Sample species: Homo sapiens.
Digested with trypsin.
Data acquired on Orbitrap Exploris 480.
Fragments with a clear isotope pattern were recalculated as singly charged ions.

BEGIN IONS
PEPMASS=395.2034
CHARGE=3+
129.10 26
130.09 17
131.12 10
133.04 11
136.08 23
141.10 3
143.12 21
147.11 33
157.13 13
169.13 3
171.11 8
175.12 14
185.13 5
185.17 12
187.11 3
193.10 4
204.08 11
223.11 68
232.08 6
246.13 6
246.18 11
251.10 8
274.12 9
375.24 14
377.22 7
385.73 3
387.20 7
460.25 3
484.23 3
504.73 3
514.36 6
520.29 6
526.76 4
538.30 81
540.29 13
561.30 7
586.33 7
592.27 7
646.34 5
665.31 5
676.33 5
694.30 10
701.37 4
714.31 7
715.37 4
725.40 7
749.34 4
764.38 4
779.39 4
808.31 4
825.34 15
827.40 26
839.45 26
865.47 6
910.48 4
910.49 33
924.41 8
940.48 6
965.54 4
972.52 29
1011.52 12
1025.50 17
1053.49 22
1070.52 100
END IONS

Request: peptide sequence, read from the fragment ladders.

The neutral mass of the precursor (m/z 395.2034, 3+) is 1182.588 Da.

y series, reading in from the C-terminus, initial value water plus a proton (19.018):
y1 147.11: +128.09 = K
y2 246.18: +99.07 = V
y3 377.22: +131.04 = M
y4 540.29: +163.07 = Y
y5 725.40: +185.11 = K(+57.02)
y6 839.45: +114.05 = N
y7 910.48: +71.03 = A
y8 1070.52: +160.04 = C(+57.02)
From the last y ion up to MH+: 113.08 = L/I

The matching peptide is IC(cam)ANK(cam)YMVK; 1182.589 Da is its calculated mass. Note that the steps do not separate L from I.

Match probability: 0.90
Annotation: y1-H2O (129.10), y1-NH3 (130.09), Imm-C(cam) (133.04), Imm-Y (136.08), y1 (147.11), a2 (246.13), y2 (246.18), b2 (274.12), y3 (377.22), y4 (540.29), y5 (725.40), y6 (839.45), y7 (910.48), y8-NH3 (1053.49), y8 (1070.52)